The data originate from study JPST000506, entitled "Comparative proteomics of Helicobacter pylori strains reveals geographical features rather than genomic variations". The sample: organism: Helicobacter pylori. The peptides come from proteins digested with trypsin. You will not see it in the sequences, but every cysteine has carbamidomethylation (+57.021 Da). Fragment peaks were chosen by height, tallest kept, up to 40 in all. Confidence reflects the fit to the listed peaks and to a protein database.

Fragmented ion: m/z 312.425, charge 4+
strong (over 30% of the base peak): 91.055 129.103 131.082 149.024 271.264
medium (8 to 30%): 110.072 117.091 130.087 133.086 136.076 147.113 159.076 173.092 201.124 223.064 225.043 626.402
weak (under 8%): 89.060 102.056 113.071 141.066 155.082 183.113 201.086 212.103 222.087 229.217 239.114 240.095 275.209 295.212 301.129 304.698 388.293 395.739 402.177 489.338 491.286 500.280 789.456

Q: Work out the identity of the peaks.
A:
102.056 Imm-E
110.072 Imm-H
129.103 y1-H2O
130.087 y1-NH3
131.082 a2
136.076 Imm-Y
141.066 b2-H2O
147.113 y1
159.076 b2
212.103 b3-H2O
275.209 y2
304.698 y5-H2O++
388.293 y3
402.177 internal YHT
489.338 y4
500.280 y8-H2O++
626.402 y5
789.456 y6

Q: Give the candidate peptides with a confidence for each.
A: ASAEVYHTLKK
Confidence in the match: firm, 99%

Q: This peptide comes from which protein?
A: Enolase (eno, P48285, Helicobacter pylori), residues 181 to 191.